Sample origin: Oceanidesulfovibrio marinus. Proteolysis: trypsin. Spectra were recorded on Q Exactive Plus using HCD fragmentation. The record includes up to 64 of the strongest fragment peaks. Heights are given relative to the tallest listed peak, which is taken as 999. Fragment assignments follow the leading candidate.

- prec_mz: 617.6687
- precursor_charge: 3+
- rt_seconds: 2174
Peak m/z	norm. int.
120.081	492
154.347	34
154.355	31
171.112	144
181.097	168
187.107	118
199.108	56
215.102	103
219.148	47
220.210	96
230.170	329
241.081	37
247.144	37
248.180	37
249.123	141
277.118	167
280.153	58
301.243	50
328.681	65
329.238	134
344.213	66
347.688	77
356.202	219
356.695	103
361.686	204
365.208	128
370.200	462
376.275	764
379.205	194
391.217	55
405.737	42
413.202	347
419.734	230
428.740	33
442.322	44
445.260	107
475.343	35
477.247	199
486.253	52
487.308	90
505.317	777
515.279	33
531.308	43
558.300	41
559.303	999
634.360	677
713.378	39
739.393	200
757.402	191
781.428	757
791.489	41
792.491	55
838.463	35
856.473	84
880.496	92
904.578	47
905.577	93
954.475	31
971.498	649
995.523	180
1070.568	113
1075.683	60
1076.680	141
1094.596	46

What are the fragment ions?
559.303,b3
505.317,y2
376.275,y1
781.428,y4
634.360,y3
971.498,b7
120.081,Imm-F
413.202,int. PTVD
230.170,intact tag
739.393,b5-H2O
757.402,b5
995.523,y6
181.097,int. PT-H2O
277.118,int. FE
171.112,int. PT-CO
249.123,int. FE-CO
187.107,int. VD-CO
1070.568,b8
445.260,b2
215.102,int. VD
880.496,y5
487.308,y2-H2O
856.473,b6
344.213,b1
199.108,int. PT
391.217,y4 2+
219.148,int. VF-CO
1094.596,y7
531.308,a3
247.144,int. VF
838.463,b6-H2O
954.475,b7-NH3

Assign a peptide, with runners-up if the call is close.
[TMT6plex]-NTNPTVDVFEEK[TMT6plex] 99%

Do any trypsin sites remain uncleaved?
Zero.

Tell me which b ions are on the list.
b1, b2, b3, b5, b6, b7 and b8.